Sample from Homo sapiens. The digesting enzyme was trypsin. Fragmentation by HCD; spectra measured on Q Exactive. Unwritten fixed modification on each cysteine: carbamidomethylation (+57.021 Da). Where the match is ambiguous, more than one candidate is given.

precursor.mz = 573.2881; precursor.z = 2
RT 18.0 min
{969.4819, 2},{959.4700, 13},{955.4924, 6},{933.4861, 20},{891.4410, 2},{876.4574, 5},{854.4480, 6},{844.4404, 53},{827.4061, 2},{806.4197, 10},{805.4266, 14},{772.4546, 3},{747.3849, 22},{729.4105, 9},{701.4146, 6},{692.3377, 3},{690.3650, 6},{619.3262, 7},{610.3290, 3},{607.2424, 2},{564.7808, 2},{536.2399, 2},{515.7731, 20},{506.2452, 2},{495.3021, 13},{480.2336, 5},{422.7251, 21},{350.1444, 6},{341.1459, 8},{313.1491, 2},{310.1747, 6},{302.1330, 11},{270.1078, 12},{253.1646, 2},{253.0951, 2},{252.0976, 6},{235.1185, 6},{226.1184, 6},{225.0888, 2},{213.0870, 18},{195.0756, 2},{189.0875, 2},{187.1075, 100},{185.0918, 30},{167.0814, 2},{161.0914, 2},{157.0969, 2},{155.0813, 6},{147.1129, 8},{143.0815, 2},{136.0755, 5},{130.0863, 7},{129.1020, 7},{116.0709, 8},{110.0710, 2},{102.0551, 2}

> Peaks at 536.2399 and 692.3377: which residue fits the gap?
The gap equals 156.0978 and corresponds to arginine (R), which has a residue mass of 156.1011.

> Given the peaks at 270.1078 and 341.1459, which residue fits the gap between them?
For a gap of 71.0381, the match is alanine (A), with residue mass 71.0371.

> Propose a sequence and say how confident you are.
#1 DPGALRPHDPA | 0.99

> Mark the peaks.
m/z 187.11: y2
m/z 302.13: y3
m/z 536.24: y5
m/z 692.34: y6
m/z 805.43: y7
m/z 876.46: y8
m/z 933.49: y9
m/z 515.77: y10++
m/z 213.09: b2
m/z 270.11: b3
m/z 341.15: b4
m/z 610.33: b6
m/z 844.44: b8
m/z 422.73: b8++
m/z 959.47: b9
m/z 480.23: b9++
m/z 195.08: b2-H2O
m/z 252.10: b3-H2O
m/z 690.37: b7-NH3
m/z 827.41: b8-NH3
m/z 185.09: a2
m/z 313.15: a4
m/z 564.78: prec-NH3++
m/z 155.08: int. PG
m/z 226.12: int. PGA
m/z 235.12: int. PH
m/z 350.14: int. PHD
m/z 495.30: int. PGALR
m/z 506.25: int. RPHD
m/z 110.07: imm(H)

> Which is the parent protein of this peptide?
Extracellular serine/threonine protein kinase FAM20C (FAM20C, Q8IXL6), residues 125 to 135.

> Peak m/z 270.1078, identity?
Identity of m/z 270.1078: b3 - the first 3 residues (DPG), charge 1+.